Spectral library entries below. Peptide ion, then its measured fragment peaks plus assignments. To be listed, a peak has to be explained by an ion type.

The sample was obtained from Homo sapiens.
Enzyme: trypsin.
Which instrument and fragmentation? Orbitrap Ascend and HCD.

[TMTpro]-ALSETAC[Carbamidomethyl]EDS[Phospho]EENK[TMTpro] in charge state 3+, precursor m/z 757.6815
290.080(18) (int C[Carbamidomethyl]E)
305.214(24) (cleaved tag)
376.251(30) (b1)
405.107(17) (int C[Carbamidomethyl]ED)
451.320(74) (y1)
489.336(47) (b2)
548.337(14) (y2-NH3)
565.363(100) (y2)
576.368(30) (b3)
676.395(15) (y3-H2O)
694.406(52) (y3)
705.411(79) (b4)
788.449(29) (b5-H2O)
806.458(70) (b5)
859.484(36) (b6-H2O)
877.495(98) (b6)
892.469(14) (y5-H3PO4)
1007.496(44) (y6-H3PO4)
1009.531(15) (a7)
1037.526(38) (b7)
1136.539(17) (y7-H3PO4)
1166.568(34) (b8)
1281.597(13) (b9)
Estimated probability: 0.99

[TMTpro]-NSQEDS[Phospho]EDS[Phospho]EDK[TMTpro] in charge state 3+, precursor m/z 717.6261
305.214(14) (cleaved tag)
419.257(28) (b1)
440.222(17) (y5-H3PO4²⁺)
451.319(83) (y1)
506.289(27) (b2)
566.346(100) (y2)
606.353(10) (a3)
634.347(68) (b3)
677.378(13) (y3-H2O)
695.388(18) (y3)
735.395(14) (a4)
763.389(79) (b4)
764.408(23) (y4-H3PO4)
862.382(8) (y4)
878.416(32) (b5)
879.435(53) (y5-H3PO4)
947.437(18) (b6-H3PO4)
1076.480(32) (b7-H3PO4)
1191.505(9) (b8-H3PO4)
Estimated probability: 0.99